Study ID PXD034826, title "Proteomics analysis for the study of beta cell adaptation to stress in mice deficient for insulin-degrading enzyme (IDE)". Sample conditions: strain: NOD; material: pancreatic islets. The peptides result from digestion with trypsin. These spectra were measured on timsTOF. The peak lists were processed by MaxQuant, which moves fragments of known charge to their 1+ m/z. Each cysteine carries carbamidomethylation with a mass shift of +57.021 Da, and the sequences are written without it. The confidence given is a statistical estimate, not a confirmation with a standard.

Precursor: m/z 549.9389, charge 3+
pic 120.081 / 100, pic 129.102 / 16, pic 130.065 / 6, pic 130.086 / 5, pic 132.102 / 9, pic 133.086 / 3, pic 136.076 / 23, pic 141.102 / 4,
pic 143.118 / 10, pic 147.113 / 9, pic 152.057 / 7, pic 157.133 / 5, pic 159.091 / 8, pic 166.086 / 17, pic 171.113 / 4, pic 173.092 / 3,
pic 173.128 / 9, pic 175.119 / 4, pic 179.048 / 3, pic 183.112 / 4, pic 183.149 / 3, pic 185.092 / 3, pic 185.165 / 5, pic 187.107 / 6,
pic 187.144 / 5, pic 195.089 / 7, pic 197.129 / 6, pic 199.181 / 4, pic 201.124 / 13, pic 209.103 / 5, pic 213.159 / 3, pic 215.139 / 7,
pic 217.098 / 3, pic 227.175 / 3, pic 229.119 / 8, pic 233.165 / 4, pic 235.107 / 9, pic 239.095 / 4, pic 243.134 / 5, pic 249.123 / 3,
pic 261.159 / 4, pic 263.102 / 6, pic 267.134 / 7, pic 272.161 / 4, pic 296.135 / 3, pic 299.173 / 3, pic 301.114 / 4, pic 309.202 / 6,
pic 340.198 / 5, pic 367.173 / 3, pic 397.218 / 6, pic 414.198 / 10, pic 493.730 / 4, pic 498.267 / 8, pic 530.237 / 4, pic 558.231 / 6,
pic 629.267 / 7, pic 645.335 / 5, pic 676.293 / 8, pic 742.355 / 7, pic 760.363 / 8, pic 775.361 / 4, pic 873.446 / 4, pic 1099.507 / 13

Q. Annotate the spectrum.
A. Imm-F = 120.081 | y1 = 132.102 | a2 = 235.107 | b2 = 263.102 | internal TGH = 296.135 | internal LGQ = 299.173 | internal GQD = 301.114 | y3 = 340.198 | internal TGHA = 367.173 | y4 = 397.218 | internal DLGQ = 414.198 | y5 = 498.267 | y6 = 645.335 | b6 = 676.293 | y7-H2O = 742.355 | y7 = 760.363 | b7 = 775.361 | y8 = 873.446

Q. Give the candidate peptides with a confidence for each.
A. FDLGQDVIDFTGHAL 99%

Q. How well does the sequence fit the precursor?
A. The calculated value is m/z 549.9386, and the resulting error is +0.5 ppm.

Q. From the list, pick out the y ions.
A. y1, y3, y4, y5, y6, y7 and y8.

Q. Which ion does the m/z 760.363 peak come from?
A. The ion y7 gives the peak at m/z 760.363; it corresponds to the last 7 residues (DFTGHAL), charge 1+.